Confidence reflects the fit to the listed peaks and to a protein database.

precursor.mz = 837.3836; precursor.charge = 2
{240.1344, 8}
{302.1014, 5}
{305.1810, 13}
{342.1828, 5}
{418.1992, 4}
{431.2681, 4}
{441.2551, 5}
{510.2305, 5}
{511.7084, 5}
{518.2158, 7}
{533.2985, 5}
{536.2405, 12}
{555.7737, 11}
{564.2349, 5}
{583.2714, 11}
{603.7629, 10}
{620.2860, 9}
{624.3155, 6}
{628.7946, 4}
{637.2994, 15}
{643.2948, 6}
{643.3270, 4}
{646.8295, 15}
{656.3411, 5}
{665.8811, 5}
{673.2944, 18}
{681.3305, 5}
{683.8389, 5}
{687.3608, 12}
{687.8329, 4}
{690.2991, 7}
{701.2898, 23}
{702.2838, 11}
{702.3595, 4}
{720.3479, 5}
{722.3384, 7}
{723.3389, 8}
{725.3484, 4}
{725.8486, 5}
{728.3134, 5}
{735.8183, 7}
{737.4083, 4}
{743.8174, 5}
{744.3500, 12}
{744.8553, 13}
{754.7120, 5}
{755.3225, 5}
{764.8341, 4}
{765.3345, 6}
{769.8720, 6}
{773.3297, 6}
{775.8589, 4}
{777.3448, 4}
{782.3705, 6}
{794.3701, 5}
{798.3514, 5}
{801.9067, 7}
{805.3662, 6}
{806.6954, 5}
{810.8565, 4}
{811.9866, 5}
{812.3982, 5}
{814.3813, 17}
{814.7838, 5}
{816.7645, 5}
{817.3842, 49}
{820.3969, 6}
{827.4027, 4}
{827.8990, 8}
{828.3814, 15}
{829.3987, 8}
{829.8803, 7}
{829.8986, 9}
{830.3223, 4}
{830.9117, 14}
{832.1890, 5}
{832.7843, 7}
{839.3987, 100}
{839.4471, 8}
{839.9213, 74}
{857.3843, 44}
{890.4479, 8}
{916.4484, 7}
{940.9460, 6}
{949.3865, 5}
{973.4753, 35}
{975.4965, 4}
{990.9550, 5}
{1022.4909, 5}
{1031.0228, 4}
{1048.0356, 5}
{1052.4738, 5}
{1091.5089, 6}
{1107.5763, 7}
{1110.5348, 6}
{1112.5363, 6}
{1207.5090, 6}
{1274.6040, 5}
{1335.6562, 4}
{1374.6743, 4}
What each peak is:
y3 +TGK: 305.1810
y5 +DY: 583.2714
y7 +PH: 817.3842
y8 +V: 916.4484
y9 +G: 973.4753
y10 +H: 1110.5348
y10^2: 555.7737
y11^2 +Y: 637.2994
y13^2 +DV: 744.3500
b3 +GED: 302.1014
b5 +VY: 564.2349
b6 +H: 701.2898
b8 +GV: 857.3843
b10 +PH: 1091.5089
b11^2 +D: 603.7629
b13^2 +YT: 735.8183
y11-NH3^2: 628.7946
b14-H2O^2: 755.3225
a6: 673.2944
prec-H2O^2: 828.3814
y13^2 iso1: 744.8553
Best candidate: GEDVYHGVPHDYTGK
Assignment confidence: 0.99
Lower-ranked matches: -
PTMs: none; Precursor mass error: +2.7 ppm; Bonds covered: 11 of 14; Stretches of unproven order: G1-E2, P9-H10, G14-K15

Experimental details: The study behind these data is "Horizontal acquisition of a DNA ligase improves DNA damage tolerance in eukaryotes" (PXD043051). The sample was obtained from Adineta vaga. Conditions of this sample: material: whole animal soluble protein extract. Enzyme: trypsin. Instrument for these spectra: timsTOF Pro.